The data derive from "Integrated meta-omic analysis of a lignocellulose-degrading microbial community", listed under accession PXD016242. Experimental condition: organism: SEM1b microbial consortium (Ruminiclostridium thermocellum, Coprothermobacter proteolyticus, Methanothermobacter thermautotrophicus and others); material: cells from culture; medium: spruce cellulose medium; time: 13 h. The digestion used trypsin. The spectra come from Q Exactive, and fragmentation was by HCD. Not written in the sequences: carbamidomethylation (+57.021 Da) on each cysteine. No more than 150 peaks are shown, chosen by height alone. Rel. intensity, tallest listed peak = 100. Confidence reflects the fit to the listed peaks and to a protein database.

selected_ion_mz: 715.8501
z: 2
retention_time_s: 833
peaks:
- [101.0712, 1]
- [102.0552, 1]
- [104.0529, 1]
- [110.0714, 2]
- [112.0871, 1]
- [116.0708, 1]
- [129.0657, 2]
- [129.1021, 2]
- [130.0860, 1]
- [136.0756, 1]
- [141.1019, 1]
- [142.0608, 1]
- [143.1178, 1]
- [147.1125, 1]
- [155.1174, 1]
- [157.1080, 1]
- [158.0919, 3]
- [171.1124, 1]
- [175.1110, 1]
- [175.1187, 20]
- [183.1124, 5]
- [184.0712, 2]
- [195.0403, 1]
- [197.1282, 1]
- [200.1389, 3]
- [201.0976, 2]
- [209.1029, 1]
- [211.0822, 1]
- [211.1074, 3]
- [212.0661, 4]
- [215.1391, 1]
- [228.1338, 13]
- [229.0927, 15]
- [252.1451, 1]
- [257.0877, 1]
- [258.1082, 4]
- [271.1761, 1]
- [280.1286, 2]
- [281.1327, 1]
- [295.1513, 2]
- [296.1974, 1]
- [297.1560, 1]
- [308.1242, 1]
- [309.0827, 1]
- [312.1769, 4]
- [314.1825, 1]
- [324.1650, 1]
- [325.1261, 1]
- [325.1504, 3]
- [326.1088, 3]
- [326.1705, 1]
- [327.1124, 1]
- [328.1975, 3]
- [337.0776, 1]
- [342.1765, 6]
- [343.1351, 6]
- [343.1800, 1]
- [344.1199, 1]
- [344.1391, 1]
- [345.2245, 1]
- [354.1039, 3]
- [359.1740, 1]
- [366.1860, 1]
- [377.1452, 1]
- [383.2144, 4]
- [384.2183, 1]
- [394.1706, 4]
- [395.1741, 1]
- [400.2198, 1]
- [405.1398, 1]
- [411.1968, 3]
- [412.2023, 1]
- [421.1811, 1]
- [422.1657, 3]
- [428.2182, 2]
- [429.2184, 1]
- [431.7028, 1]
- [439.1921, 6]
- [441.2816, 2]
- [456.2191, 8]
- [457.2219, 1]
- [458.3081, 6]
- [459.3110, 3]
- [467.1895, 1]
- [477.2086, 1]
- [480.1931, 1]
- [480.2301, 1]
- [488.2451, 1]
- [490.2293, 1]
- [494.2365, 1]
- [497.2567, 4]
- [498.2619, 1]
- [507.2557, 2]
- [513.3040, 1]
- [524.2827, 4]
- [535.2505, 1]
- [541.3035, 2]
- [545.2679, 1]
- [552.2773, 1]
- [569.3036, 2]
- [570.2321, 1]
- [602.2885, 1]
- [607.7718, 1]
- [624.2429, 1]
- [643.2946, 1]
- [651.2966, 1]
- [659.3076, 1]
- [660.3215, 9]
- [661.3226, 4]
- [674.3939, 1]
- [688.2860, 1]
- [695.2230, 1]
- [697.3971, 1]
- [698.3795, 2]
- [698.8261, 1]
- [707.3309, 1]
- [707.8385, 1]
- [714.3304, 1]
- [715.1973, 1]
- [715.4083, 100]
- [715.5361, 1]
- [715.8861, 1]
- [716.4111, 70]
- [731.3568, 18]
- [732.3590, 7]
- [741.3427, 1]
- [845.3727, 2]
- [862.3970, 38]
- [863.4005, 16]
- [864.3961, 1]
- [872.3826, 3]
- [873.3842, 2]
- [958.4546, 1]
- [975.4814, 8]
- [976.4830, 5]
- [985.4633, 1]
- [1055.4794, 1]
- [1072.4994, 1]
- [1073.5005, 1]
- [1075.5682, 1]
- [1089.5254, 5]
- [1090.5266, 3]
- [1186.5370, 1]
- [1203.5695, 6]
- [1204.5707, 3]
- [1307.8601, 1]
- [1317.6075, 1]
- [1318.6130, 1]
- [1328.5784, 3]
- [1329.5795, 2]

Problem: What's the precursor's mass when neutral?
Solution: In daltons, 1429.686, from (m/z − 1.00728) × 2.

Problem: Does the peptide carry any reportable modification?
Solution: None.

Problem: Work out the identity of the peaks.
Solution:
  175.1187 y1 +R
  312.1769 y2 +H
  383.2144 y3 +A
  497.2567 y4 +N
  660.3215 y5 +Y
  731.3568 y6 +A
  366.1860 y6++
  862.3970 y7 +M
  431.7028 y7++
  975.4814 y8 +I
  488.2451 y8++
  1089.5254 y9 +N
  545.2679 y9++
  1203.5695 y10 +N
  602.2885 y10++
  1317.6075 y11 +N
  659.3076 y11++
  228.1338 b2 +IN
  342.1765 b3 +N
  456.2191 b4 +N
  569.3036 b5 +I
  157.1080 y1-H2O
  158.0919 y1-NH3
  295.1513 y2-NH3
  480.2301 y4-NH3
  643.2946 y5-NH3
  845.3727 y7-NH3
  958.4546 y8-NH3
  1072.4994 y9-NH3
  1186.5370 y10-NH3
  211.1074 b2-NH3
  324.1650 b3-H2O
  325.1504 b3-NH3
  439.1921 b4-NH3
  552.2773 b5-NH3
  200.1389 a2
  314.1825 a3
  707.3309 p-NH3++
  201.0976 internal-NN-CO
  209.1029 internal-AH
  229.0927 internal-NN
  343.1351 internal-NNN
  359.1740 internal-NIM
  480.1931 internal-MAYN
  104.0529 imm(M)
  110.0714 imm(H)
  112.0871 imm(R-NH3)
  136.0756 imm(Y)
  343.1800 b3 isotope
  344.1391 internal-NNN isotope
  384.2183 y3 isotope
  457.2219 b4 isotope
  498.2619 y4 isotope
  661.3226 y5 isotope
  707.8385 p-NH3++ isotope
  732.3590 y6 isotope
  863.4005 y7 isotope
  864.3961 y7 2nd isotope
  976.4830 y8 isotope
  1073.5005 y9-NH3 isotope
  1090.5266 y9 isotope
  1204.5707 y10 isotope
  1318.6130 y11 isotope

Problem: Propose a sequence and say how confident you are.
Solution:
  INNNIMAYNAHR (prob. 99%)

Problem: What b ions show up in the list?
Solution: b2, b3, b4 and b5.

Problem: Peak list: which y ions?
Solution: y1, y2, y3, y4, y5, y6, y7, y8, y9, y10 and y11.

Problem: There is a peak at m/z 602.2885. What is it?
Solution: m/z 602.2885 = y10++; the last 10 residues (NNIMAYNAHR), charge 2+.

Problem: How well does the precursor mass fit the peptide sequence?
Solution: The calculated value is m/z 715.8515, and the resulting error is -2.0 ppm.